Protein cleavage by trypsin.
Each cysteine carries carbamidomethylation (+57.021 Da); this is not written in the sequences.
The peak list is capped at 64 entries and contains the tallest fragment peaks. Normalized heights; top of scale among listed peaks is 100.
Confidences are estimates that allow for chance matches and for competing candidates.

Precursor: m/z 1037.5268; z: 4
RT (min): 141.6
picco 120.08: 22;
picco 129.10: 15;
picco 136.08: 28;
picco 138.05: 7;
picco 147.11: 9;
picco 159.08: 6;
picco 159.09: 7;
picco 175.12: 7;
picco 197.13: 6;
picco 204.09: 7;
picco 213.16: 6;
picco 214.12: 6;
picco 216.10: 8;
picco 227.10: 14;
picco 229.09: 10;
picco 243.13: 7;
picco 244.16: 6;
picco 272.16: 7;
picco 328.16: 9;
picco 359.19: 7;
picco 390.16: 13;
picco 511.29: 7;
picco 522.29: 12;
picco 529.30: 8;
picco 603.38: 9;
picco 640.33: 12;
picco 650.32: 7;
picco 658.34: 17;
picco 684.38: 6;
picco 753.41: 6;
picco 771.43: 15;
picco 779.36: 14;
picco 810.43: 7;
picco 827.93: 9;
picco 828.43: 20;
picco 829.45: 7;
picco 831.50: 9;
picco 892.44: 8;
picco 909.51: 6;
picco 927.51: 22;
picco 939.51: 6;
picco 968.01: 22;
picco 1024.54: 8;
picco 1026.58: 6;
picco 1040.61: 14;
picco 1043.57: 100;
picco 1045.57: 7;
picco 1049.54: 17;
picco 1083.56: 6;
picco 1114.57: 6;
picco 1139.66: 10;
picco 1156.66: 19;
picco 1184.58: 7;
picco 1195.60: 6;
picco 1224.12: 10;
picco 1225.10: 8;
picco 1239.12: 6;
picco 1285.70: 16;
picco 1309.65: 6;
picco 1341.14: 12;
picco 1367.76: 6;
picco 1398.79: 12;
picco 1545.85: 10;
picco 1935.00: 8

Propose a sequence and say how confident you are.
#1 TGLSGLEIGVLVNNVGM[Oxidation]SYEYPEYFLEIPDLDNTIKK	high

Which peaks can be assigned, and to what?
147.11 -> y1, 603.38 -> y5, 831.50 -> y7, 1043.57 -> y9, 522.29 -> y9++, 1156.66 -> y10, 1285.70 -> y11, 1398.79 -> y12, 1545.85 -> y13, 1935.00 -> y16, 968.01 -> y16++, 1049.54 -> y17++, 1195.60 -> y19++, 1239.12 -> y20++, 1341.14 -> y22++, 159.08 -> b2, 272.16 -> b3, 359.19 -> b4, 529.30 -> b6, 658.34 -> b7, 771.43 -> b8, 828.43 -> b9, 927.51 -> b10, 1040.61 -> b11, 1139.66 -> b12, 1367.76 -> b14, 129.10 -> y1-H2O, 511.29 -> b6-H2O, 640.33 -> b7-H2O, 753.41 -> b8-H2O, 810.43 -> b9-H2O, 909.51 -> b10-H2O, 244.16 -> a3, 213.16 -> int(VL), 214.12 -> int(VN), 216.10 -> int(NT), 227.10 -> int(PE), 229.09 -> int(NN), 243.13 -> int(LE), 328.16 -> int(VNN), 650.32 -> int(PEYFL), 779.36 -> int(PEYFLE), 120.08 -> imm. F, 136.08 -> imm. Y

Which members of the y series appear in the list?
y1, y5, y7, y9, y10, y11, y12, y13, y16, y17, y19, y20 and y22.